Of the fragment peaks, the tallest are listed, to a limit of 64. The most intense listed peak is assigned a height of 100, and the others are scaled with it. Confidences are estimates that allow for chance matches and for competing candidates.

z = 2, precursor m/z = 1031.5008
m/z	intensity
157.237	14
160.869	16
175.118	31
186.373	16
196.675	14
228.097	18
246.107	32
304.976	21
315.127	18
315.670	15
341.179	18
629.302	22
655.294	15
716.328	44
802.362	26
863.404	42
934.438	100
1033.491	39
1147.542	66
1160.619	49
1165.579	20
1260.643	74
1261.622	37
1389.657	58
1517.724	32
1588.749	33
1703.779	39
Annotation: y1 (175.12) | y5 (629.30) | y6 (716.33) | y7 (863.40) | y8 (934.44) | y9 (1033.49) | y10 (1147.54) | y11 (1260.64) | y12 (1389.66) | y13 (1517.72) | y14 (1588.75) | y15 (1703.78) | b3 (246.11) | b8 (802.36) | b3-H2O (228.10) | b4-H2O (341.18) | b7-H2O (655.29) | int. DAQ (315.13)
Proposed peptides: {"SGTIDAQELNVAFSSFGYR": "99%"}
Elemental formula: C91H136N24O31
Monoisotopic mass: 2060.9803 Da
Precursor error: +3.3 ppm
Explained intensity: 78%
Backbone bonds with an ion: 13 of 18
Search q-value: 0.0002
Order taken from the database: S1-T3, S15-Y18

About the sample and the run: Proteins were proteolysed with trypsin. MS/MS on Q Exactive HF-X, fragmentation by HCD.